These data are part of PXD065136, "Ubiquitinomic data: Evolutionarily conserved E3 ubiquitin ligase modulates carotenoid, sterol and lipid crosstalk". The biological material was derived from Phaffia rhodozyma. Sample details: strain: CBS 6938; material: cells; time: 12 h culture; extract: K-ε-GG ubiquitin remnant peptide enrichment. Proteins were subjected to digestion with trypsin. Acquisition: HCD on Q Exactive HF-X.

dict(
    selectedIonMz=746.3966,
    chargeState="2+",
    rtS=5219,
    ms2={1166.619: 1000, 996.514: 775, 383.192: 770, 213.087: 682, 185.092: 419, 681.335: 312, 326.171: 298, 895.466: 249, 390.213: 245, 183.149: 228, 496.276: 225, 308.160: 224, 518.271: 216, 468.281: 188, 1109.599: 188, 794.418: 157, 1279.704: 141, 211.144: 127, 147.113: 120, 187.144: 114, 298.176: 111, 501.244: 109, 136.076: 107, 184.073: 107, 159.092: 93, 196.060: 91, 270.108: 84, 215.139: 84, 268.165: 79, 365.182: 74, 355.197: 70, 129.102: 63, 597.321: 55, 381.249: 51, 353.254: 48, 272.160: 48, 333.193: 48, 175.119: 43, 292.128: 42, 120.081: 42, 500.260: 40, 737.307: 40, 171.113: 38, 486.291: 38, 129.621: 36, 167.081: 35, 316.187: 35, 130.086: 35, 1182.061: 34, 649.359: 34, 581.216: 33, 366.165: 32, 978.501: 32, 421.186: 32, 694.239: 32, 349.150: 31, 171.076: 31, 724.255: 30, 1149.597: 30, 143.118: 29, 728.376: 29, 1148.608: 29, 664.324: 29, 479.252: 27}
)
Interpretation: DPIGITTLYQGWK (99%)
Mods: none | Elemental formula: C70H106N16O20 | Calculated monoisotopic mass: 1490.7769 Da | Mass error: +1.2 ppm | Explained intensity: 90% | Bonds covered: 11 of 12 | From protein: asparagine synthase (glutamine-hydrolyzing) (A0A0F7SJB0) | Residues: 142-154 | Precursor neutral mass: 1490.779 Da
Annotated peaks: 129.102 y1-H2O; 130.086 y1-NH3; 136.076 immonium Y; 143.118 int. IG-CO; 147.113 y1; 159.092 immonium W; 171.113 int. IG; 183.149 int. PI-CO; 185.092 a2; 187.144 int. IT-CO; 211.144 int. PI; 213.087 b2; 215.139 int. IT; 268.165 int. PIG; 272.160 int. GIT; 292.128 int. YQ; 298.176 a3; 308.160 b3-H2O; 316.187 int. ITT; 326.171 b3; 333.193 y2; 349.150 int. YQG; 355.197 a4; 365.182 b4-H2O; 381.249 int. PIGI; 383.192 b4; 390.213 y3; 468.281 a5; 479.252 int. TTLY; 496.276 b5; 500.260 y4-H2O; 501.244 y4-NH3; 518.271 y4; 597.321 b6; 681.335 y5; 794.418 y6; 895.466 y7; 978.501 y8-H2O; 996.514 y8; 1109.599 y9; 1148.608 y10-H2O; 1149.597 y10-NH3; 1166.619 y10; 1279.704 y11